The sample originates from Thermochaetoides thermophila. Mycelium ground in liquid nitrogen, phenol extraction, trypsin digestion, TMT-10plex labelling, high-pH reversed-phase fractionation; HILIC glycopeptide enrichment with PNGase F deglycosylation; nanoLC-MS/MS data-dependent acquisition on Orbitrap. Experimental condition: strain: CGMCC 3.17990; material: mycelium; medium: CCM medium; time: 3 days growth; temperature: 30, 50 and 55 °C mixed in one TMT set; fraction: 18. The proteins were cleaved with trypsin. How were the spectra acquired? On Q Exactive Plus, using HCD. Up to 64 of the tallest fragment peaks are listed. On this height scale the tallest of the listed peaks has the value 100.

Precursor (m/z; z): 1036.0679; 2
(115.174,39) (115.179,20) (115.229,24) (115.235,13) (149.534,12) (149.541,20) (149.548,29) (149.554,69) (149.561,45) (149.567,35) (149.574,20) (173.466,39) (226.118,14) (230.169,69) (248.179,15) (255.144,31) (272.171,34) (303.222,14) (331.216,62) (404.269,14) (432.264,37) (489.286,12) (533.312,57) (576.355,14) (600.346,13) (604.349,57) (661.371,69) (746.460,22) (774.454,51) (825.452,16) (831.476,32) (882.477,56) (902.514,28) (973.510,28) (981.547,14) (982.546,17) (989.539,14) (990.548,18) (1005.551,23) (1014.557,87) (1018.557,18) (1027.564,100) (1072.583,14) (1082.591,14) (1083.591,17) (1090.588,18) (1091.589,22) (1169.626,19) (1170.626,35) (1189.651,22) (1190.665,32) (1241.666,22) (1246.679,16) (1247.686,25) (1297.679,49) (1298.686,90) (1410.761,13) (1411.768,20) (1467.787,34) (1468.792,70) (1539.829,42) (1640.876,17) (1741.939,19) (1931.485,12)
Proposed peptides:
  (+229.16)-TTTAGLGASTVGPQSQLPR (confidence 99%)
Mods: a TMT 6/10/11-plex tag on the N-terminus
Precursor mass error: -2.9 ppm
Cleavages seen: 14 of 18
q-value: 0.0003
Source protein: Nucleoporin NSP1 (NSP1, G0SBQ3)
Location: 443-461
Order not fixed by the main ion series: P13-Q14, S15-L17, P18-R19
Annotation:
(115.174,39) [?] (115.179,20) [?] (115.229,24) [?] (115.235,13) [?] (149.534,12) [?] (149.541,20) [?] (149.548,29) [?] (149.554,69) [?] (149.561,45) [?] (149.567,35) [?] (149.574,20) [?] (173.466,39) [?] (226.118,14) [int. PQ] (230.169,69) [intact tag] (248.179,15) [?] (255.144,31) [y2-17] (272.171,34) [y2] (303.222,14) [a1] (331.216,62) [b1] (404.269,14) [a2] (432.264,37) [b2] (489.286,12) [?] (533.312,57) [b3] (576.355,14) [a4] (600.346,13) [y5] (604.349,57) [b4] (661.371,69) [b5] (746.460,22) [a6] (774.454,51) [b6] (825.452,16) [y7] (831.476,32) [b7] (882.477,56) [y8] (902.514,28) [b8] (973.510,28) [?] (981.547,14) [y9] (982.546,17) [y9 isotope] (989.539,14) [b9] (990.548,18) [?] (1005.551,23) [?] (1014.557,87) [?] (1018.557,18) [?] (1027.564,100) [precursor-17^2+] (1072.583,14) [b10-18] (1082.591,14) [y10] (1083.591,17) [y10 isotope] (1090.588,18) [b10] (1091.589,22) [b10 isotope] (1169.626,19) [y11] (1170.626,35) [?] (1189.651,22) [b11] (1190.665,32) [b11 isotope] (1241.666,22) [?] (1246.679,16) [b12] (1247.686,25) [?] (1297.679,49) [y13] (1298.686,90) [?] (1410.761,13) [y14] (1411.768,20) [y14 isotope] (1467.787,34) [y15] (1468.792,70) [?] (1539.829,42) [?] (1640.876,17) [?] (1741.939,19) [?] (1931.485,12) [?]